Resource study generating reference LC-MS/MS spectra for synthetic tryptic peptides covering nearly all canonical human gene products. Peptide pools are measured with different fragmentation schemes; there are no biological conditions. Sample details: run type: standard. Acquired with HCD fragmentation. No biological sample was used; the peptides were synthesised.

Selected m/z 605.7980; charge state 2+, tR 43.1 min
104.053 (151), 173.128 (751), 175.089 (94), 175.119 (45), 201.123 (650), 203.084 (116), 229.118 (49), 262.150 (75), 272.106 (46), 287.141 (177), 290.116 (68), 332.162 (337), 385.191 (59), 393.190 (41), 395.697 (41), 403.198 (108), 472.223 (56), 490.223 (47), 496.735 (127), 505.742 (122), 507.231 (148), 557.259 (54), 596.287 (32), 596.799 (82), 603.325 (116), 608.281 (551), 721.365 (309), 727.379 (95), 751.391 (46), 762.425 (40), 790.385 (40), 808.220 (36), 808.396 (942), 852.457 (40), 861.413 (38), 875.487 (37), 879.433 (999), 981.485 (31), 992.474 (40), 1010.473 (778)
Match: SLMASLTNMSR (0.99)
Modifications: none
Calculated mass: 1209.5846 Da
Error: -2.6 ppm
Bonds covered: 9 of 10
Neutral mass: 1209.581 Da
Residues the ladder does not order: S1-L2
Assigned peaks: 104.053 M immonium, 173.128 a2, 175.089 MA-CO internal, 175.119 y1, 201.123 b2, 203.084 MA internal, 262.150 y2, 272.106 MAS-H2O internal, 290.116 MAS internal, 332.162 b3, 385.191 b4-H2O, 393.190 y3, 395.697 y7-H2O++, 403.198 b4, 472.223 b5-H2O, 496.735 y9-H2O++, 505.742 y9++, 507.231 y4, 596.799 precursor-H2O++, 608.281 y5, 721.365 y6, 790.385 y7-H2O, 808.396 y7, 861.413 y8-H2O, 879.433 y8, 992.474 y9-H2O, 1010.473 y9